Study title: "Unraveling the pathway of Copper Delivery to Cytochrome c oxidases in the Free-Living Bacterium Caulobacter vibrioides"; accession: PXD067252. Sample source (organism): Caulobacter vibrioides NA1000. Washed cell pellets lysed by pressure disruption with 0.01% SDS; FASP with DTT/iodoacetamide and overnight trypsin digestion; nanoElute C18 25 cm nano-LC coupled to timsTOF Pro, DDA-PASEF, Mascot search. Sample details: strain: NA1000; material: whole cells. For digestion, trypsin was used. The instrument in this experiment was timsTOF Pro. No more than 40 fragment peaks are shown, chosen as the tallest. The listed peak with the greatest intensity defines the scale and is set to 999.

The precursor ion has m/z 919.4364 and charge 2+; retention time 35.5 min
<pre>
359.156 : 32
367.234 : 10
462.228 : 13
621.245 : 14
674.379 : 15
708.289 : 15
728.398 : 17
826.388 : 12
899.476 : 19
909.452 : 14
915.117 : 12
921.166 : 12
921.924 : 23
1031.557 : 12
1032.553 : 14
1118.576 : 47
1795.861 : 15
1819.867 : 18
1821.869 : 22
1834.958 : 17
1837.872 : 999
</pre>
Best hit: GLFGGRPVDAEDFAAC(cam)R
Certainty: toss-up
Close rivals: none found
Identified fragments:
| m/z | ion |
|---|---|
| 899.48 | b9 |
| 1837.87 | precursor |
Another precursor seems to contribute: TGEAFDVSGQATLVAESR [z=2] - b4 359.16, y4 462.23, y6 674.38, y11 1118.58